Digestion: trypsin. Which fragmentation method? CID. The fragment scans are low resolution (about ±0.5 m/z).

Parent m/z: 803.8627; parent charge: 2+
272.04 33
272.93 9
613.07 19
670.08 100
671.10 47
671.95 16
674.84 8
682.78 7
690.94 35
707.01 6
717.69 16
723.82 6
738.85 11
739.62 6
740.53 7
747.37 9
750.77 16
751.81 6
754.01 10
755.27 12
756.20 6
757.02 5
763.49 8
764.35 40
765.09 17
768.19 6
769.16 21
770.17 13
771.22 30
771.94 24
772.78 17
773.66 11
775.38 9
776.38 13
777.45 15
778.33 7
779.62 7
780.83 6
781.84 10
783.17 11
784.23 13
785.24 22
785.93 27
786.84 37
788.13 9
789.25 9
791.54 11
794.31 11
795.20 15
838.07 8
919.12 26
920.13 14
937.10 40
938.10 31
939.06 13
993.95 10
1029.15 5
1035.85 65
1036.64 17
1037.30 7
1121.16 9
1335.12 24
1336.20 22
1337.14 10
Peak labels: y2 at 272.04, y5 at 613.07, y6 at 670.08, y7 at 769.16, y9 at 1029.15, y14^2 at 717.69, y15^2 at 775.38, b9 at 838.07, b10 at 937.10, b8-H2O at 707.01, b10-H2O at 919.12, y6 M+1 at 671.10, y7 M+1 at 770.17, b10-H2O M+1 at 920.13, b10 M+1 at 938.10
Best match: GDFGGGSM(+15.99)LVGPEDPR 90%
Modified residues: oxidation on M8 | Precursor mass error: +0.9 ppm | Bonds covered: 7 of 15